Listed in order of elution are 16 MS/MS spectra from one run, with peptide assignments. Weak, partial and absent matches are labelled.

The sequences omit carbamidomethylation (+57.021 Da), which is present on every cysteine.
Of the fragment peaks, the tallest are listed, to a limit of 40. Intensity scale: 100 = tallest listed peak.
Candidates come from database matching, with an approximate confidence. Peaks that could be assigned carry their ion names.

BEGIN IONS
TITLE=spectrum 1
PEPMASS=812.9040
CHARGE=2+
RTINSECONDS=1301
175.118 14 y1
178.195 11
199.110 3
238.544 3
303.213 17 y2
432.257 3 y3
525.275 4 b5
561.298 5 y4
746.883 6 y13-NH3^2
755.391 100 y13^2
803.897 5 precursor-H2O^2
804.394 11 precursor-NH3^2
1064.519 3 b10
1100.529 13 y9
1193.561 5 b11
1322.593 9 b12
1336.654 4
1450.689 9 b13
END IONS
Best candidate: DGPVRPQNAEEEKR, probable

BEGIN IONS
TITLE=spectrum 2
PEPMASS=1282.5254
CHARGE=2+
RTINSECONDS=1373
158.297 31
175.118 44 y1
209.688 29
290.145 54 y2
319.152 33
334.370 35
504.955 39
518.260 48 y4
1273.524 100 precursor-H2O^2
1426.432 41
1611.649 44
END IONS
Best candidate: EGEAAGGDHETESTSDKETDIDDR, possible

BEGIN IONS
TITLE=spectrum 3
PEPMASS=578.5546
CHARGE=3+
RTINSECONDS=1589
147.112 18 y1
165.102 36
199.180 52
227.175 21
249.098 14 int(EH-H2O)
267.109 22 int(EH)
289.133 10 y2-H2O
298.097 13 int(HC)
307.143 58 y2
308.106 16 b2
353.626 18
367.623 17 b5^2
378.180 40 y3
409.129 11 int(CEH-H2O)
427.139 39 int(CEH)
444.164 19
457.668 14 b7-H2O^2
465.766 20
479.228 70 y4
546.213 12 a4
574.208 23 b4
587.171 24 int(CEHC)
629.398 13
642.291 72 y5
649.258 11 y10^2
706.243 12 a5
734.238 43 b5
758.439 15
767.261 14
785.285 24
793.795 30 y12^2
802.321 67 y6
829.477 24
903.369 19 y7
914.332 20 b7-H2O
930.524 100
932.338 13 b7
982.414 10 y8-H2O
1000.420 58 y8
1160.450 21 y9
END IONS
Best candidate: FCEHCPTCYTACK, confident
Further peaks fit a co-eluting peptide: IITAESGKPLK (2+, m/z 578.85): b2 227.175, y6 629.398, y7 758.439, y8 829.477, y9 930.524

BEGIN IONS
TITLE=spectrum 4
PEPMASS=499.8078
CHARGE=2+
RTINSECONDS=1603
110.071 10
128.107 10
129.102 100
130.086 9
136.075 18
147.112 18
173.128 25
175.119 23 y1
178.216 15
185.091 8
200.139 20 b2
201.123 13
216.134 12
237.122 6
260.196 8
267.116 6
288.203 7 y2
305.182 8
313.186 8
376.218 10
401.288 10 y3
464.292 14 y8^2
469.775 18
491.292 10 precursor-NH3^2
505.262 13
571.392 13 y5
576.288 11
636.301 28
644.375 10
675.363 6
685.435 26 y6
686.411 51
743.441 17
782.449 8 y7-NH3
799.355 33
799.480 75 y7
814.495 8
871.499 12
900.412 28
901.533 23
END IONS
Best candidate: AKNNAVLLR, confident
Further peaks fit a co-eluting peptide: VTYMEASAK (2+, m/z 500.24): y1 147.112, b2 201.123, y3 305.182, y4 376.218, y5 505.262, y6 636.301, y8 900.412

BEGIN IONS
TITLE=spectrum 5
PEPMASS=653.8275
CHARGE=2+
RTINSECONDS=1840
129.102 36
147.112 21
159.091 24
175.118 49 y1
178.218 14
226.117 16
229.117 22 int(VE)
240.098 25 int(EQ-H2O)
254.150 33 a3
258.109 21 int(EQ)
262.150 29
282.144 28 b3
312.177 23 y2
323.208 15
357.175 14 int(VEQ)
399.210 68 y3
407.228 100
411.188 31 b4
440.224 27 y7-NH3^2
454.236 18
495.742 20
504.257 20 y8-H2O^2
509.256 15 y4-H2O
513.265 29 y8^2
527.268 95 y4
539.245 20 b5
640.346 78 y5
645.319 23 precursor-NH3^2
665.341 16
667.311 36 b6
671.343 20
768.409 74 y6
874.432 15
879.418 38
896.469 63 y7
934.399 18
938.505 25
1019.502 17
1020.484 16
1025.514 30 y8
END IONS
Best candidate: (-17.03)-QAVEQQIQSHR, confident

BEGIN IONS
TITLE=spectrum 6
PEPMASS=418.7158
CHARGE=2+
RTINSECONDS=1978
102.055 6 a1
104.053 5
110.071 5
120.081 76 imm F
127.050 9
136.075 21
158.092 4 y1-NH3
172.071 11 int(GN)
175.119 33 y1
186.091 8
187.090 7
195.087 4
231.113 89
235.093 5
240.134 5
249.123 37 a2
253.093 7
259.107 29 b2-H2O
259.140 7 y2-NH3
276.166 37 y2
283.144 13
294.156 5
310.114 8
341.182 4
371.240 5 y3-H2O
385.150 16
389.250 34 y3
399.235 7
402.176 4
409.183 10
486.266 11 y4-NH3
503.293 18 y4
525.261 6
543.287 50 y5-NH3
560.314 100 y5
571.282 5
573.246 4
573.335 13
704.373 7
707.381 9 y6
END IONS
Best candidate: EFGNLTR, confident

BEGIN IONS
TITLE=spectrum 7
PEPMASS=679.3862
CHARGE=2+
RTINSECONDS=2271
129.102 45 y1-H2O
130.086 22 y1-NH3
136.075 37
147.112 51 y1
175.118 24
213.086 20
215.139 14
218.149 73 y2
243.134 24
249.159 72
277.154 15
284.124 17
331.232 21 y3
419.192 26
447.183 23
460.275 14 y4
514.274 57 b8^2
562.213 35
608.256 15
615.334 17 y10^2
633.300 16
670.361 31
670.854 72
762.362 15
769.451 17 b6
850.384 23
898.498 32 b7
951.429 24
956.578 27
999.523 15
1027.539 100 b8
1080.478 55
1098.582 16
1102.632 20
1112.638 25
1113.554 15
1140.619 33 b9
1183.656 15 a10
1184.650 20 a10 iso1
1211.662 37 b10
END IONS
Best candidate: KREEILEEIAK, confident

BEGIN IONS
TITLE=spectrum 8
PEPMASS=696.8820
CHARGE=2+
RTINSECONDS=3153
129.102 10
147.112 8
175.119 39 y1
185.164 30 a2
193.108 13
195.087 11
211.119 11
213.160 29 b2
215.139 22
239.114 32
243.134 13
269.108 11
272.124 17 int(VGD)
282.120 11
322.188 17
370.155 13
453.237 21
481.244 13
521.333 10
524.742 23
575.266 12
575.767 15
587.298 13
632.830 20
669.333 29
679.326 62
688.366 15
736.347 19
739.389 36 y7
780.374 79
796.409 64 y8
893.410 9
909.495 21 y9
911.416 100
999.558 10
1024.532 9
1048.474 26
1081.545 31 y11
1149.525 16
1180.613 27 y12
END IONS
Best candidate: LVVGDLGPGGQQPR, confident
Further peaks fit a co-eluting peptide: LETHMTPEMFR (2+, m/z 696.32): b2 243.134, y2 322.188, b4 481.244, y5 679.326, y6 780.374, y7 911.416, y8 1048.474, y9 1149.525

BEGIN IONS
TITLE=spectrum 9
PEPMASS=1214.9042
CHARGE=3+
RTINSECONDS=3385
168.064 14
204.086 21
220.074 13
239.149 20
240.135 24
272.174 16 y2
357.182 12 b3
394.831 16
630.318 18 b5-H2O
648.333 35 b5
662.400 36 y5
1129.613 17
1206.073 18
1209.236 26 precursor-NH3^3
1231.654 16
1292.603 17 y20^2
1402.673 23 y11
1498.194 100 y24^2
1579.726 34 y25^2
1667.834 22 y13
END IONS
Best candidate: EVQKYPNAELAWCQEEHKNQGYYDYVKPR, probable

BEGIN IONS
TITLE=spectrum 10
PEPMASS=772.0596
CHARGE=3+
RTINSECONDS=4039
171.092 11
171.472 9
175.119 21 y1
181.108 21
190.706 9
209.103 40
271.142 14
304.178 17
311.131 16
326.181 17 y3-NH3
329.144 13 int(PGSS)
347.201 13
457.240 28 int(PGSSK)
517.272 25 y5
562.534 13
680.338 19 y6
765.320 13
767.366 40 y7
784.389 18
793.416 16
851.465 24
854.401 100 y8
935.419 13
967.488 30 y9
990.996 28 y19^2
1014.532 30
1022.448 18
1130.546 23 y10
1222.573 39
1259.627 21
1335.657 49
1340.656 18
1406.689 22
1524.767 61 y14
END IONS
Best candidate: GLYPGSSKPSPIYISSYSSPAR, probable

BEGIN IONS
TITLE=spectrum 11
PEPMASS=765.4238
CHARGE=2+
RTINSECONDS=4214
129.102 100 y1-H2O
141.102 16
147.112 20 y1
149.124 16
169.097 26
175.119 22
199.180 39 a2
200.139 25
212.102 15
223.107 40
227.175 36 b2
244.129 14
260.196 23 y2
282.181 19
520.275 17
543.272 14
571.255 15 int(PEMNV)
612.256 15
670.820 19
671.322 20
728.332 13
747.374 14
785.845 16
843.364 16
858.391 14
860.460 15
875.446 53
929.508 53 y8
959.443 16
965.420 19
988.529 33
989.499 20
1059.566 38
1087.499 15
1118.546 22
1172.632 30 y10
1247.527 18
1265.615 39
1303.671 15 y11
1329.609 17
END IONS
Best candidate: ILMDKPEMNVVLK, probable
Further peaks fit a co-eluting peptide: ASAELALGENSEVLK (2+, m/z 765.90): b6 543.272, y8 875.446, y9 988.529, y10 1059.566

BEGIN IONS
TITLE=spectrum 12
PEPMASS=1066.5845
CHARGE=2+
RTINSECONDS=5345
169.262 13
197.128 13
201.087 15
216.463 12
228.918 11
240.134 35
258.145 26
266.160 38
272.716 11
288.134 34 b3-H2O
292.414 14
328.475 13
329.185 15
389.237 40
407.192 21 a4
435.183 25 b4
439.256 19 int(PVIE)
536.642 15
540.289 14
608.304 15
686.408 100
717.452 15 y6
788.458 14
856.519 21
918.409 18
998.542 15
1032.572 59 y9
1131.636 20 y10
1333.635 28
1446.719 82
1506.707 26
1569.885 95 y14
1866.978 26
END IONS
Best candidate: FSAEKPVIEVPSMTILDKK, probable
Further peaks fit a co-eluting peptide: HKGGPMFYASTVGLPTVLEK (2+, m/z 1066.56): b2 266.160, y3 389.237, y6 686.408, b13 1333.635, b14 1446.719

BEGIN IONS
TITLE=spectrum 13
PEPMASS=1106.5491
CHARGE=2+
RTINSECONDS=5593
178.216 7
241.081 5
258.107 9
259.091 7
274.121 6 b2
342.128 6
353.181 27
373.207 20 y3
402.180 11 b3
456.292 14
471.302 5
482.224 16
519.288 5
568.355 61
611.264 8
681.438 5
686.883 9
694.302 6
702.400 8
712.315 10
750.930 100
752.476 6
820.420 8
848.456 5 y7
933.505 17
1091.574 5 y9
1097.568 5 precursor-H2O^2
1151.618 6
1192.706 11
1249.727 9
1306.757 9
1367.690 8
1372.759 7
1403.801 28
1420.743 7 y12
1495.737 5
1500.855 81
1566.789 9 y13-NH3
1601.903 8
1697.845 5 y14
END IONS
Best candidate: LCQLNYTDIKDYLAQPEK, probable

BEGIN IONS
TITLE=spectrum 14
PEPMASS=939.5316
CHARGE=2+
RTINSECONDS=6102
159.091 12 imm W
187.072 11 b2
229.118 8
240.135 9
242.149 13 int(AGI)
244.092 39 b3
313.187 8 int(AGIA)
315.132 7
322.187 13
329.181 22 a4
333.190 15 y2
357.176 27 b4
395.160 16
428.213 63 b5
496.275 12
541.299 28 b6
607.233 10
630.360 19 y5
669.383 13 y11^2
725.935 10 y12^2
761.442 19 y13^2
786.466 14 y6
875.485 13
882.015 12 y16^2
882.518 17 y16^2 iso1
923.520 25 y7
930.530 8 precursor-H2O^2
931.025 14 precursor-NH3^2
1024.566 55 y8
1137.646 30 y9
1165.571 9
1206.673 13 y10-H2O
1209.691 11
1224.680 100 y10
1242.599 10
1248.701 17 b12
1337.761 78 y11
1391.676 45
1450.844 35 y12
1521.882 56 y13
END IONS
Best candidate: DAGIALLSITHRPSLWK, confident

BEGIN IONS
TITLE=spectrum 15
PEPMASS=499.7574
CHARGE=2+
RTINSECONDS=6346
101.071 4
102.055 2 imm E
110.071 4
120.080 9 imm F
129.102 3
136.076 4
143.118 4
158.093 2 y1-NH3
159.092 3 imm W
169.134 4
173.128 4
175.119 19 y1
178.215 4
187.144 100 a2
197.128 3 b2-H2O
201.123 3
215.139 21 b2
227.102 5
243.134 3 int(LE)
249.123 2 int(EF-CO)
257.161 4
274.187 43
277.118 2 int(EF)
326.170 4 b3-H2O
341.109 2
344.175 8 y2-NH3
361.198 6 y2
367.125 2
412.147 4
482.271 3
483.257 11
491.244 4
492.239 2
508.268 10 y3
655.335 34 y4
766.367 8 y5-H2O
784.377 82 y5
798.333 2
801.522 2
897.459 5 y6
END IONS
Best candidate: TLEFFWR, confident

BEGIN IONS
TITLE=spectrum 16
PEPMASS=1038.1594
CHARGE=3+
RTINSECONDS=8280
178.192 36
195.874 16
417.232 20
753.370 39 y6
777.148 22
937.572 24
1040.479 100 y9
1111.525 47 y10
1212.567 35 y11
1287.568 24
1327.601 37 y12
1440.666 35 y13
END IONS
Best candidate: KQVEVDAQQCMLEILDTAGTEQFTAMR, possible

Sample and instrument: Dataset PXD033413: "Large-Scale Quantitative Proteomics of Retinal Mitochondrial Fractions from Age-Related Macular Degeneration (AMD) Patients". The sample originates from Homo sapiens. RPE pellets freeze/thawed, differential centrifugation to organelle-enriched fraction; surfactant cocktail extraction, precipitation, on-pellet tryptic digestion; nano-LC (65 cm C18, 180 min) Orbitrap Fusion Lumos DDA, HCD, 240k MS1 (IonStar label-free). Conditions of this sample: material: retinal pigment epithelium, organelle-enriched fraction; clinical group: no AMD (Minnesota Grading System stage 1). The protease here was trypsin. MS/MS acquired on Orbitrap Fusion Lumos.